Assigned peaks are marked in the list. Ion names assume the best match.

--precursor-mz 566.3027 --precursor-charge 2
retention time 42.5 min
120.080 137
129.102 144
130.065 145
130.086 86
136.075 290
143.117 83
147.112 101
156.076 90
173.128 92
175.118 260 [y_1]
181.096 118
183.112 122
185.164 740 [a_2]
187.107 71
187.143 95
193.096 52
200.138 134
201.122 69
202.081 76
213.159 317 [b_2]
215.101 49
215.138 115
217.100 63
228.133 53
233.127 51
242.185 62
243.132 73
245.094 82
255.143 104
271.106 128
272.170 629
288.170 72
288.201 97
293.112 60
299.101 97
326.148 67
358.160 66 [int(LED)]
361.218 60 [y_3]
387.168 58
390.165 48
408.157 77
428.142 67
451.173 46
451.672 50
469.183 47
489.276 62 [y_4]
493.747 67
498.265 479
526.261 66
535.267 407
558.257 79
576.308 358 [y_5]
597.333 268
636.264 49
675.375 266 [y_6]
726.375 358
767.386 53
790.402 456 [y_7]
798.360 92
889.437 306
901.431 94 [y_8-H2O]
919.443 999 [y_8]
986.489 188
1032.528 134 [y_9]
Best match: VLEDVSQSVR - 0.99
Mods: none; Chemical formula: C47H82N14O18; Calculated monoisotopic mass: 1130.5932 Da; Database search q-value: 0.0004; Protein match: Synemin (Synm, Q70IV5); Location: 1116-1125; Organism: Mus musculus; Neutral mass: 1130.591 Da; Cleavage: one end was not made by the enzyme

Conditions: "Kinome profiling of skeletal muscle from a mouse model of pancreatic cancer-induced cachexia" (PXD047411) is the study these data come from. Sample origin: Mus musculus. Proteins were subjected to digestion with trypsin. MS2 spectra: HCD, acquired on Q Exactive HF.